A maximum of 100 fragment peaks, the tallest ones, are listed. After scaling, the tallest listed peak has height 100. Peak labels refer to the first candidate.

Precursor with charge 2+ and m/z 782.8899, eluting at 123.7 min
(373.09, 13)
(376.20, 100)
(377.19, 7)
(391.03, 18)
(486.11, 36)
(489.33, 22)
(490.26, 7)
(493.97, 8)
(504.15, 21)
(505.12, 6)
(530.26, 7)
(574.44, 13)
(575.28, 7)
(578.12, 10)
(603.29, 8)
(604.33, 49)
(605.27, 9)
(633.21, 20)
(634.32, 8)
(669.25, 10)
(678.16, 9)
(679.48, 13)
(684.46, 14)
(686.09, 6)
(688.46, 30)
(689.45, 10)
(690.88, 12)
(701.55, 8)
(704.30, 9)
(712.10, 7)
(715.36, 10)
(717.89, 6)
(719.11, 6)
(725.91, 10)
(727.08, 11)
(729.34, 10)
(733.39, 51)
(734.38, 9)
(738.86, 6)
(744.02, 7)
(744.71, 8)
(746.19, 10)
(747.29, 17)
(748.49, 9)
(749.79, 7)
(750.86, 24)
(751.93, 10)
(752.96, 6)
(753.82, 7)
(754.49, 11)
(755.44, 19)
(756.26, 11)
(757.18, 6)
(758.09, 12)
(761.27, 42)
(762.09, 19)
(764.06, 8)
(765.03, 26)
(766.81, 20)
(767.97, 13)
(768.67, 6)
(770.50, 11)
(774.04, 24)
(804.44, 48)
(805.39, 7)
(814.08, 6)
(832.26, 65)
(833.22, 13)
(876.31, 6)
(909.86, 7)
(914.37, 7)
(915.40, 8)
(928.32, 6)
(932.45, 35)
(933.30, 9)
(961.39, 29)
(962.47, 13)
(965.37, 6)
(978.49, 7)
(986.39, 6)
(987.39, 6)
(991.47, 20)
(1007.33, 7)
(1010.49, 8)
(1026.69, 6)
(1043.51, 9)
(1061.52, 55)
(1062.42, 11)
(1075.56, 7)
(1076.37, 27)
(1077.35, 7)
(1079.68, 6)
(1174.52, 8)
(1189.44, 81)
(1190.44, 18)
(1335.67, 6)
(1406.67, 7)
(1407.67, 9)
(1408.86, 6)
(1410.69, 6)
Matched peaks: b3-H2O 373.09, y1 376.20, y1 13C 377.19, b3 391.03, b4-H2O 486.11, y2 489.33, y2 13C 490.26, b4 504.15, b4 13C 505.12, y3 604.33, y3 13C 605.27, b5 633.21, b5 13C 634.32, y10++ 688.46, y4-H2O 715.36, y4 733.39, y4 13C 734.38, b6 761.27, b6 13C 762.09, parent-H2O++ 774.04, y5 804.44, y5 13C 805.39, b7 832.26, b7 13C 833.22, y6-H2O 914.37, y6-NH3 915.40, y6 932.45, y6 13C 933.30, b8 961.39, b8 13C 962.47, y7-H2O 1043.51, y7 1061.52, y7 13C 1062.42, b9 1076.37, b9 13C 1077.35, y8 1174.52, b10 1189.44, b10 13C 1190.44
ID: [Acetyl]-M[Oxidation]NSLEQAEDLK[TMT6plex]
Probability correct: 99%
Modifications: acetylation on the N-terminus, oxidation on M1 and a TMT 6/10/11-plex tag on K11 | Elemental formula: C62[13C]4H110N15[15N]O25S | Mass error: -0.1 ppm | Cleavages seen: 9 of 10 | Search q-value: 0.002 | Organism: Mus musculus | Observed mass: 1563.765 Da | Order not fixed by the main ion series: N2-S3

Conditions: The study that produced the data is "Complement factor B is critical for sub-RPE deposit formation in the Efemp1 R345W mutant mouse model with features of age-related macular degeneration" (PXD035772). In terms of species, the sample is from Mus musculus. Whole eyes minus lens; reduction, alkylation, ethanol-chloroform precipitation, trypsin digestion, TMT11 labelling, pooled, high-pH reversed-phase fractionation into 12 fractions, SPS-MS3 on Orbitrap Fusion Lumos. Proteolysis: trypsin. Spectra from Orbitrap Fusion Lumos, fragmentation method CID. Fragments were measured at unit resolution, so match them within 0.5 m/z.